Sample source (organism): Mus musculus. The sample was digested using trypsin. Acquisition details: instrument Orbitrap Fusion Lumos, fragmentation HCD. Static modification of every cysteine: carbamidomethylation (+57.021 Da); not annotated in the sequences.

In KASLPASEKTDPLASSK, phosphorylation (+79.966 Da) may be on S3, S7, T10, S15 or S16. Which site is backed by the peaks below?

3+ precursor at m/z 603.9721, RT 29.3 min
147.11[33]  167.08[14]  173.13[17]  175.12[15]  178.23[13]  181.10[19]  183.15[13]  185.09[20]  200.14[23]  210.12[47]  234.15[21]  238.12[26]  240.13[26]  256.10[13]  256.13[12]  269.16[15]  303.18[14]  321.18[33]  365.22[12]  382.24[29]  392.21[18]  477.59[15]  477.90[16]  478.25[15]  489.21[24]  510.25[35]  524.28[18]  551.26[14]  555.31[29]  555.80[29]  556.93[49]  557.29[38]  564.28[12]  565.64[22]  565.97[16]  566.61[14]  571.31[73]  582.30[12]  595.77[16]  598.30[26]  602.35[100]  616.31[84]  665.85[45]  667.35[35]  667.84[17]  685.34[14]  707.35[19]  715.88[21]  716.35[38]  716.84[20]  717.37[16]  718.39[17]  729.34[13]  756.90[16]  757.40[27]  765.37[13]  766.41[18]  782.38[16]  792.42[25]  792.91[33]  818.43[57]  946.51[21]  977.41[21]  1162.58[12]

Site assignment: S3 (KAS[Phospho]LPASEKTDPLASSK). ion(s): y13^2+ at 665.85 and y11 at 1162.58 | fits: S3 | does not fit: S7. ion(s): y13^2+ at 665.85, y8 at 818.43 and y9 at 946.51 | fits: S3 | does not fit: T10. ion(s): y6 at 602.35, y13^2+ at 665.85 and y8 at 818.43 | fits: S3 | does not fit: S15.

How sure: almost certain
What each peak is: 602.35 -> y6; 571.31 -> prec-98^3+; 818.43 -> y8; 665.85 -> y13^2+; 321.18 -> y3; 147.11 -> y1; 382.24 -> b4-98; 555.80 -> b11-98^2+; 757.40 -> y15-98^2+ M+1; 598.30 -> prec-17^3+; 238.12 -> PAS-18 internal; 792.42 -> y16-98^2+; 200.14 -> b2; 946.51 -> y9; 234.15 -> y2; 766.41 -> b8-98; 392.21 -> y4; 717.37 -> y7; 756.90 -> y15-98^2+; 595.77 -> b11-18^2+; 269.16 -> b3-98; 1162.58 -> y11; 256.13 -> PAS internal